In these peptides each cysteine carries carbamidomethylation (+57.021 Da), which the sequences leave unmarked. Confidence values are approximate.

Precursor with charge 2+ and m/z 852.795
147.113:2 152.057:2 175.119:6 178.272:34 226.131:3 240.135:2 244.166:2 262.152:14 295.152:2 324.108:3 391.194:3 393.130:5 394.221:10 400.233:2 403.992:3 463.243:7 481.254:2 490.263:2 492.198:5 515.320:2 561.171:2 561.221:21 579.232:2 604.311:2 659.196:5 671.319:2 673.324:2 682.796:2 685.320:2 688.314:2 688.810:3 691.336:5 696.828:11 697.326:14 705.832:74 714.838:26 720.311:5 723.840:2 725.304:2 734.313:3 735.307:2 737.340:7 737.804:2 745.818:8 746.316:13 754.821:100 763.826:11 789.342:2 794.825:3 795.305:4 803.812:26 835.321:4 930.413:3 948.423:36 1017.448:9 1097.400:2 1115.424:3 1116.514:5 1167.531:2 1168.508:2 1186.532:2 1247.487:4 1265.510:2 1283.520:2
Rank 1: S[Phospho]RS[Phospho]VS[Phospho]PCSNVESR
How sure: almost certain, 98%
Modifications: phosphorylation on S1, phosphorylation on S3 and phosphorylation on S5
Matched intensity: 26%
Backbone bonds with an ion: 9 of 12
Measured neutral mass: 1703.575 Da
Matched peaks: 175.119 = y1+ | 226.131 = b2-H3PO4+ | 262.152 = y2+ | 324.108 = b2+ | 391.194 = y3+ | 393.130 = b3-H3PO4+ | 490.263 = y4+ | 492.198 = b4-H3PO4+ | 604.311 = y5+ | 659.196 = b5-H3PO4+ | 673.324 = y6-H2O+ | 691.336 = y6+ | 720.311 = y12-H3PO4++ | 803.812 = p-H3PO4++ | 930.413 = y8-H2O+ | 948.423 = y8+ | 1017.448 = y9-H3PO4+ | 1097.400 = y9-H2O+ | 1115.424 = y9+ | 1116.514 = y10-H3PO4+ | 1283.520 = y11-H3PO4+

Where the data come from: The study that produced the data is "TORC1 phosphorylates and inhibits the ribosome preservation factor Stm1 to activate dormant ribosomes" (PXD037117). Species in the dataset: Saccharomyces cerevisiae and Homo sapiens. The sample: extract: phosphopeptides (Fe(III)-IMAC enrichment). Acquisition instrument: Orbitrap Fusion Lumos.